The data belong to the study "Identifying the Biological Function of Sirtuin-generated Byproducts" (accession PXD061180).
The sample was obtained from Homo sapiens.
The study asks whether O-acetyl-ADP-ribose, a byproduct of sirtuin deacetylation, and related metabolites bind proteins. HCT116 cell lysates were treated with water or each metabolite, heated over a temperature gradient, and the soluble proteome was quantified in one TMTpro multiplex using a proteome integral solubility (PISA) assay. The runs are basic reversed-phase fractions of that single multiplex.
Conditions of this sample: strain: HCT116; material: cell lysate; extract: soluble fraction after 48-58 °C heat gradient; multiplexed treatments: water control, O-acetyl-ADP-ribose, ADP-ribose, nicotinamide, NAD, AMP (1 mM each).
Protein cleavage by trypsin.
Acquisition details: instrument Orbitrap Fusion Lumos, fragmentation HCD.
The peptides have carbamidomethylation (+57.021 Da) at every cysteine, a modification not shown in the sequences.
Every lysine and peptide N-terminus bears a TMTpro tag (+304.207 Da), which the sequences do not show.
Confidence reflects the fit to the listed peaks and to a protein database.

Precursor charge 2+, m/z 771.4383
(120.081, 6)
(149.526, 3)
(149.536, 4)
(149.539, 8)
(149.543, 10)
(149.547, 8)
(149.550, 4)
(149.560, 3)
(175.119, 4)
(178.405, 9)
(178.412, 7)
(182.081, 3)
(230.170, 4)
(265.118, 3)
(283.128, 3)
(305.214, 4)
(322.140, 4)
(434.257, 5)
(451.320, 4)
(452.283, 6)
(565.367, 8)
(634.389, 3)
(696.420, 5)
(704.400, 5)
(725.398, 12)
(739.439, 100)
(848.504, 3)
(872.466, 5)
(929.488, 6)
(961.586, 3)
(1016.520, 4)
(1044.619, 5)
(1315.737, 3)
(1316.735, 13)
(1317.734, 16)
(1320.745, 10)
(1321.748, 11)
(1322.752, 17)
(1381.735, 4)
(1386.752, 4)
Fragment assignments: 175.119 (y1) | 848.504 (y8) | 961.586 (y9) | 434.257 (b1) | 1044.619 (y10-64) | 739.439 (p-64(2+)) | 120.081 (imm. F) | 305.214 (cleaved tag)
Suggested sequence: EM[+15.9949]LSVGLGFLR
Probability: 0.90
Other candidates: none
PTMs: oxidation on M2 | Elemental formula: C63[13C]7H117N15[15N]2O19S | Mass error: +0.8 ppm | Explained intensity: 38% | Bonds covered: 4 of 10 | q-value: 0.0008 | From protein: Protein LYRIC (MTDH, Q86UE4) | Protein positions: 23-33 | Organism: Homo sapiens | Precursor neutral mass: 1540.862 Da | Stretches of unproven order: S4-L10